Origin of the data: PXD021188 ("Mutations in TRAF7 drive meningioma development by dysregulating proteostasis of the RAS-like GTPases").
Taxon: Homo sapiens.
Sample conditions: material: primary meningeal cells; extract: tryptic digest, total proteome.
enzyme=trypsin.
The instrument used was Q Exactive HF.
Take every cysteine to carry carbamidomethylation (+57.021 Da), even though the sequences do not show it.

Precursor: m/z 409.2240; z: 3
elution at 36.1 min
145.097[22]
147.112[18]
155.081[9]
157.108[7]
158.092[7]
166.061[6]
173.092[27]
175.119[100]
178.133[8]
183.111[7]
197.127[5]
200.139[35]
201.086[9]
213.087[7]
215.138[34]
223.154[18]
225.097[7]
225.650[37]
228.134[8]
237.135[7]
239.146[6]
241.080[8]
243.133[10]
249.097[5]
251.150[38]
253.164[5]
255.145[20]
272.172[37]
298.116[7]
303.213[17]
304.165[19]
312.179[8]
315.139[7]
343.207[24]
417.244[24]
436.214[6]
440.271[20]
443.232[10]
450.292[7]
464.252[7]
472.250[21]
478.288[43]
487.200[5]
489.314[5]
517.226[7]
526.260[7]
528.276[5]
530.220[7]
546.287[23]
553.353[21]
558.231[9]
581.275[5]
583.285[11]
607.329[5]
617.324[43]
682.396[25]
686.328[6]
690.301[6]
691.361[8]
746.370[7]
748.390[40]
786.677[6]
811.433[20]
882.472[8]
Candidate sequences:
1) LETAEEIHRK (confident, 99%)
Chemical formula: C52H88N16O18
Mass error: +3.2 ppm
Precursor neutral mass: 1224.650 Da
Fragment ions: 215.138: a2 | 682.396: y5 | 553.353: y4 | 811.433: y6 | 440.271: y3 | 147.112: y1 | 303.213: y2 | 243.133: b2 | 882.472: y7